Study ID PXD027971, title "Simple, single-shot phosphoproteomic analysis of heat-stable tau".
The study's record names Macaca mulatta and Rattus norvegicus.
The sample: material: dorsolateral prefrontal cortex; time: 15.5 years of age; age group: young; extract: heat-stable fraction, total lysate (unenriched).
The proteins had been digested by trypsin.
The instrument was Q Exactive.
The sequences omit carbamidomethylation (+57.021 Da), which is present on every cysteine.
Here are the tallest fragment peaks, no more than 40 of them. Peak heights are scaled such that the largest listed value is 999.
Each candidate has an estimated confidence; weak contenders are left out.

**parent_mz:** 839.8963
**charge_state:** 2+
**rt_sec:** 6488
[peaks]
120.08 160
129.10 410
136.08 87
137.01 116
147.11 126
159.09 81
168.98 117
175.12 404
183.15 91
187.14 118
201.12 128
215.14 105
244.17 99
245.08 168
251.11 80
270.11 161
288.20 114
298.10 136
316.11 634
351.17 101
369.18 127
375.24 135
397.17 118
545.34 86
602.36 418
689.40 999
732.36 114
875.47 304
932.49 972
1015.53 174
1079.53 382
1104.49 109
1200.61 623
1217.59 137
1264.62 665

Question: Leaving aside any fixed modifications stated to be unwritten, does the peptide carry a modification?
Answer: Yes. Present: oxidation on M7.

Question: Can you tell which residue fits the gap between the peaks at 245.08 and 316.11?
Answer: The spacing comes out at 71.03. That corresponds to alanine (A), residue mass 71.04.

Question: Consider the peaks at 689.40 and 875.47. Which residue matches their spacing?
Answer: Gap: 186.07 | Match: tryptophan (W) | Residue mass: 186.08

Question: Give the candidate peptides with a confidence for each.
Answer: EDAVGQM[+15.9949]GWSGGLSLR (99%)

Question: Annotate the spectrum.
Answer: 159.09 is imm W, 175.12 is y1, 201.12 is internal-LS, 245.08 is b2, 288.20 is y2, 298.10 is b3-H2O, 316.11 is b3, 375.24 is y3, 397.17 is b4-H2O, 545.34 is y5, 602.36 is y6, 689.40 is y7, 875.47 is y8, 932.49 is y9, 1015.53 is y10-CH4SO, 1079.53 is y10, 1200.61 is y12-CH4SO, 1264.62 is y12

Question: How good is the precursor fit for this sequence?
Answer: Using the theoretical m/z of 839.8963, one obtains an error of 0.0 ppm.

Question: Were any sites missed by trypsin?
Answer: No missed cleavages.

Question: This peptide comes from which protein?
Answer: Tankyrase 1 binding protein 1 (TNKS1BP1, F7E0V9, Macaca mulatta), residues 1188 to 1203 (not unique: other genes encoding it, 1).